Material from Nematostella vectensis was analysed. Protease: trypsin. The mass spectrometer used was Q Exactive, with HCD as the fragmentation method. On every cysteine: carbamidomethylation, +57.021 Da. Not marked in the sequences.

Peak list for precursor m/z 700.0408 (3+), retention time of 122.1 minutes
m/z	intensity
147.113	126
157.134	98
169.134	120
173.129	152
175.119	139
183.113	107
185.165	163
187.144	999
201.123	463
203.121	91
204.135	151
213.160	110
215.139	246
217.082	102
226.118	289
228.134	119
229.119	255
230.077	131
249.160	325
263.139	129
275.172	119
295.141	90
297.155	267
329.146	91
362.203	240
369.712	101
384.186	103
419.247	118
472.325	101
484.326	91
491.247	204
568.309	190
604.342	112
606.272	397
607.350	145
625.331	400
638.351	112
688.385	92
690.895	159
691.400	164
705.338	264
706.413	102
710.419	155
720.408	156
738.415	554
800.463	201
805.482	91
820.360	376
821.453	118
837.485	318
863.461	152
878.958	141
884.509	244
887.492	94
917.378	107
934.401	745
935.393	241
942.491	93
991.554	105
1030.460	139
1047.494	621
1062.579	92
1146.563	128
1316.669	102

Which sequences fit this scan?
TIPQASALGLVLNDVDESAGK 0.99

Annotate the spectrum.
a(2)	187.144
y(10)	1047.494
y(6)	606.272
y(8)	820.360
PQA internal	297.155
y(7)	705.338
b(2)	215.139
y(4)	362.203
y(5)	491.247
PQASAL internal	568.309
y(2)	204.135
y(10)-NH3	1030.460
y(11)	1146.563
y(1)	147.113
y(3)	275.172
b(9)-H2O	821.453
y(9)-NH3	917.378
PQAS internal	384.186
y(13)	1316.669
y(19)^2+	942.491
NDV internal	329.146

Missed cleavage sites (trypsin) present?
Zero.

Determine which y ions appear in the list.
y1, y2, y3, y4, y5, y6, y7, y8, y10, y11, y13 and y19.